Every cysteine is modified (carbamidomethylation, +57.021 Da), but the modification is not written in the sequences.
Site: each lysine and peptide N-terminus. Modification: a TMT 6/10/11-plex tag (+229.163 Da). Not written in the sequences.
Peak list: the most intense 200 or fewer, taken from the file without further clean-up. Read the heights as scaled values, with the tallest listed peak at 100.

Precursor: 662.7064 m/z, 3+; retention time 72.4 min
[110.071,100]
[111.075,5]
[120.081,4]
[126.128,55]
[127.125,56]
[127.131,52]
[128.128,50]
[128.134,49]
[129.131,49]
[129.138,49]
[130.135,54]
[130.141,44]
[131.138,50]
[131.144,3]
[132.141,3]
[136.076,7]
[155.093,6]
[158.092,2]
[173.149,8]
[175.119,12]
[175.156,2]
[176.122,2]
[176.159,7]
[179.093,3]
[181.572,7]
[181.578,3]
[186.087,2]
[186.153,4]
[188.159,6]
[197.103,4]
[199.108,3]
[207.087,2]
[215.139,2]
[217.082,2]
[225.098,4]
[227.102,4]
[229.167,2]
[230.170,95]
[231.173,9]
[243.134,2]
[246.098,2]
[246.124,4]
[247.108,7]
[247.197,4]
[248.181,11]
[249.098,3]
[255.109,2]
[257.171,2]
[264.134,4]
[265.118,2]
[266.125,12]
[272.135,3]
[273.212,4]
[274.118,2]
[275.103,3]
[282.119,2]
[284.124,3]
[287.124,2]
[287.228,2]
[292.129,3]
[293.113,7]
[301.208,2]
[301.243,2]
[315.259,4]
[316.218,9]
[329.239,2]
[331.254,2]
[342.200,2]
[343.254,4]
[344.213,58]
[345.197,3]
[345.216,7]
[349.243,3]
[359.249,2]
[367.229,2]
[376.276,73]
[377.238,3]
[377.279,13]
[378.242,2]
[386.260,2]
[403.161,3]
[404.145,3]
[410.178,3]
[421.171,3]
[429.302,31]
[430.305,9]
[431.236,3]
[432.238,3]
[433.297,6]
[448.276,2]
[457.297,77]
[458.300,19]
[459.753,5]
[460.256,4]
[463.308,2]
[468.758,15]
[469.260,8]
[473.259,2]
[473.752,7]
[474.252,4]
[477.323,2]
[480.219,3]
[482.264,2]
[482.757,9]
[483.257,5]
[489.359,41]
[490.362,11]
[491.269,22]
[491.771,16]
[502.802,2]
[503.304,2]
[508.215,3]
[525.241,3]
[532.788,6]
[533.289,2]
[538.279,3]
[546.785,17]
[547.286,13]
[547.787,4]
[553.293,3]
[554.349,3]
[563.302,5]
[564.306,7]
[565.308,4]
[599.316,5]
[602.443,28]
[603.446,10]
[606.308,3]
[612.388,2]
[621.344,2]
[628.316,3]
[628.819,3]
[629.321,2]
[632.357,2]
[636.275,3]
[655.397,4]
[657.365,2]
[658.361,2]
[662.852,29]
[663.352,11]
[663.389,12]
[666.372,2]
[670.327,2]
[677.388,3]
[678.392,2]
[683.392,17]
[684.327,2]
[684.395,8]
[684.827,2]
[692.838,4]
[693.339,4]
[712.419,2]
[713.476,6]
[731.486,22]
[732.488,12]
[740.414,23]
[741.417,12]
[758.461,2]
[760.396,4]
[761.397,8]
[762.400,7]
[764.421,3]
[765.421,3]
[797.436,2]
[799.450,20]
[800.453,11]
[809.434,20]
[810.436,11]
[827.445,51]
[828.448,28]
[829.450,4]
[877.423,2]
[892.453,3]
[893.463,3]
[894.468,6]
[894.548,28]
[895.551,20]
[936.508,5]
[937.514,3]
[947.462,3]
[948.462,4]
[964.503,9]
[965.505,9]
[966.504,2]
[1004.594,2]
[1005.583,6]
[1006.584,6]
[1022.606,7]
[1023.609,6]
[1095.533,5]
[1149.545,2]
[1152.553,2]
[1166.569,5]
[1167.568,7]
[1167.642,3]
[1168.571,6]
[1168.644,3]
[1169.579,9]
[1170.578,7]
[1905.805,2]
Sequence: NIPEGSHQYELLK (very strong)
Formula: C84[13C]8H146N20[15N]2O26
Calculated mass: 1985.0988 Da
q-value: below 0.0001
Measured neutral mass: 1985.097 Da
Order not fixed by the main ion series: none
Explained peaks: 110.071 is imm. H; 111.075 is imm. H isotope; 126.128 is tag reporter; 127.125 is tag reporter; 127.131 is tag reporter; 128.128 is tag reporter; 128.134 is tag reporter; 129.131 is tag reporter; 129.138 is tag reporter; 130.135 is tag reporter; 130.141 is tag reporter; 131.138 is tag reporter; 131.144 is tag reporter; 132.141 is tag reporter isotope; 136.076 is imm. Y; 197.103 is int(SH-28); 199.108 is int(PE-28); 207.087 is int(SH-18); 215.139 is int(EL-28); 225.098 is int(SH); 227.102 is int(PE); 230.170 is tag ion; 231.173 is tag ion isotope; 243.134 is int(EL); 264.134 is int(QY-28); 265.118 is int(YE-28); 266.125 is int(HQ); 275.103 is int(YE-18); 282.119 is int(GSH); 284.124 is int(PEG); 292.129 is int(QY); 293.113 is int(YE); 316.218 is a1; 344.213 is b1; 345.216 is b1 isotope; 359.249 is y1-17; 376.276 is y1; 377.279 is y1 isotope; 403.161 is int(QYE-18); 410.178 is int(GSHQ); 421.171 is int(QYE); 429.302 is a2; 430.305 is a2 isotope; 457.297 is b2; 458.300 is b2 isotope; 473.752 is b7-18^2; 474.252 is b7-18^2 isotope; 482.757 is b7^2; 483.257 is b7^2 isotope; 489.359 is y2; 490.362 is y2 isotope; 502.802 is y6-18^2; 503.304 is y6-18^2 isotope; 508.215 is int(PEGSH); 546.785 is b8^2; 547.286 is b8^2 isotope; 547.787 is b8^2 2nd isotope; 554.349 is b3; 602.443 is y3; 603.446 is y3 isotope; 628.316 is b9^2; 628.819 is b9^2 isotope; 629.321 is b9^2 2nd isotope; 636.275 is int(PEGSHQ); 655.397 is a4; 666.372 is b4-17; 683.392 is b4; 684.327 is b10-17^2; 684.395 is b4 isotope; 684.827 is b10-17^2 isotope; 692.838 is b10^2; 693.339 is b10^2 isotope; 712.419 is a5; 713.476 is y4-18; 731.486 is y4; 732.488 is y4 isotope; 740.414 is b5; 741.417 is b5 isotope; 799.450 is a6; 800.453 is a6 isotope; 809.434 is b6-18; 810.436 is b6-18 isotope; 827.445 is b6; 828.448 is b6 isotope; 829.450 is b6 2nd isotope; 894.548 is y5; 895.551 is y5 isotope; 936.508 is a7; 937.514 is a7 isotope; 964.503 is b7; 965.505 is b7 isotope; 966.504 is b7 2nd isotope; 1004.594 is y6-18; 1005.583 is y6-17; 1006.584 is y6-17 isotope; 1022.606 is y6; 1023.609 is y6 isotope

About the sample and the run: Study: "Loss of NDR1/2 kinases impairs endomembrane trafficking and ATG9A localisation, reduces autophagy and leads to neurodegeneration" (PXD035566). The sample is from Mus musculus. Proteins were proteolysed with trypsin. Acquired on Orbitrap Eclipse with HCD.